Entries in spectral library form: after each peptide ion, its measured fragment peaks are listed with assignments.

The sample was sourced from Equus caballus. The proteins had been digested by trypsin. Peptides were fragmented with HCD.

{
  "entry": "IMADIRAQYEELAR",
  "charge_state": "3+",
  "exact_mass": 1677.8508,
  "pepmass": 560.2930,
  "productMz": [143.118,147.113,155.081,158.093,159.092,159.113,169.134,171.076,171.113,172.116,173.129,175.090,175.119,177.102,186.124,187.144,197.129,199.181,201.123,212.103,213.088,215.140,217.137,226.119,226.155,229.131,230.114,245.132,246.156,253.166,302.151,318.112,359.240,423.236,488.283,568.302,613.364,616.331,617.325,624.839,631.364,652.303,655.346,661.360,682.350,717.871,742.406,759.418,760.435,761.396,780.386,783.392,862.450,889.474,890.447,891.437,908.449,979.482,1003.521,1046.567,1074.565,1076.513,1118.560,1207.549],
  "RelativeIntensity": [54,43,51,65,52,16,566,14,26,28,31,15,331,62,29,81,31,105,49,15,27,30,332,29,14,56,32,52,15,57,29,36,84,42,73,36,35,35,30,999,25,27,16,30,62,265,30,28,24,49,69,272,29,33,82,54,52,135,29,26,30,57,65,27],
  "assignment": ["","","","y1-NH3","","","","","","","","","y1","","","","","","","","","","a2","","","y2-NH3","","b2","y2","","","int. MAD","y3","","y4","y9++","","y10-NH3++","y5","y10++","","b11-NH3++","","","y11++","y12++","","","","","y6","y13++","","","","","y7","y8","","","","","y9-NH3",""]
}
Certainty: high

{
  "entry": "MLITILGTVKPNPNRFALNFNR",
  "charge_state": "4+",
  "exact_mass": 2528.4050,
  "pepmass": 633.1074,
  "productMz": [142.123,143.118,159.091,169.133,171.112,172.115,173.130,175.119,187.144,197.128,199.180,201.123,212.103,215.139,217.137,226.155,227.175,233.164,240.134,245.131,254.149,272.162,310.212,325.223,328.223,358.215,441.250,530.794,615.667,616.329,624.834,636.344,653.361,684.869,691.391,720.407,721.869,724.739,729.440,730.380,757.436,758.418,785.918,794.428,835.436,836.454,837.469,843.961,876.509,881.462,894.489,904.505,913.993,914.487,922.997,970.536,971.033,979.540,1017.593,1036.082,1060.584,1086.611,1271.677,1442.723],
  "RelativeIntensity": [48,63,60,68,57,389,67,225,525,156,164,64,102,345,999,81,88,96,87,376,78,60,208,56,91,51,65,55,75,100,76,75,143,294,69,62,82,66,72,839,109,65,59,307,87,48,51,167,72,48,136,170,60,129,633,55,92,388,68,92,109,51,89,102],
  "assignment": ["","int. LG-CO","","","int. LG","","int. TV-CO","y1","int. IT-CO","int. IT-H2O","int. LI-CO","int. TV","int. PN","int. IT","a2","int. KP","int. LI","","","b2","int. LGT-H2O","int. LGT","int. LIT-H2O","int. VKP","int. LIT","b3","b4-H2O","","y16+++","","y10++","","y17+++","","","","y12-NH3++","y19+++","","y12++","","","y13-NH3++","y13++","","","","y14++","","y7","y15++","","y16-H2O++","y16-NH3++","y16++","y17-H2O++","y17-NH3++","y17++","","y18++","","y19++","","y12-NH3"]
}
Certainty: high